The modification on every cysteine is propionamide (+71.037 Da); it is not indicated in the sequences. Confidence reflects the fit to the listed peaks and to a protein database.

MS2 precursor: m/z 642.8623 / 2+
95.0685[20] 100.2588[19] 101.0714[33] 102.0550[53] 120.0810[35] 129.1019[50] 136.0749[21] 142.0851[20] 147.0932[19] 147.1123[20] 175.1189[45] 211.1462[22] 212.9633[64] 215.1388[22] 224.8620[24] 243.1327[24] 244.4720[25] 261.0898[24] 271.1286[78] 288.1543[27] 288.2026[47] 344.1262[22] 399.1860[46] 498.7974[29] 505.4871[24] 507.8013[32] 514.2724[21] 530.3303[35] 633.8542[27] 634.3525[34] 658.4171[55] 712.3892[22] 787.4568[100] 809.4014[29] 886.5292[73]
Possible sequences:
1. (fo)-LEQVEKELLR - 85%
Elemental formula: C56H97N15O19
Precursor mass error: +1.2 ppm
Matched intensity: 59%
Backbone bonds with an ion: 8 of 9
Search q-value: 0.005
Order not shown by the fragments: E7-L8
Peak assignments:
mz,ion
101.0714,imm(Q)
102.0550,imm(E)
142.0851,b1
175.1189,y1
243.1327,a2
271.1286,b2
288.2026,y2
399.1860,b3
498.7974,y8-H2O++
507.8013,y8++
530.3303,y4
633.8542,p-H2O++
634.3525,p-NH3++
658.4171,y5
787.4568,y6
886.5292,y7

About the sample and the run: Sample from Bos taurus. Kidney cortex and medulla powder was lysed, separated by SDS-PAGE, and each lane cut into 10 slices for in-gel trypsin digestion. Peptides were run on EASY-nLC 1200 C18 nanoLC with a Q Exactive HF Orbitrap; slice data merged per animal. Recorded for this sample: strain: German Holstein; material: kidney cortex and medulla; medium: total mixed ration, 15% crude protein. Proteins were subjected to digestion with trypsin. Instrument = Q Exactive HF.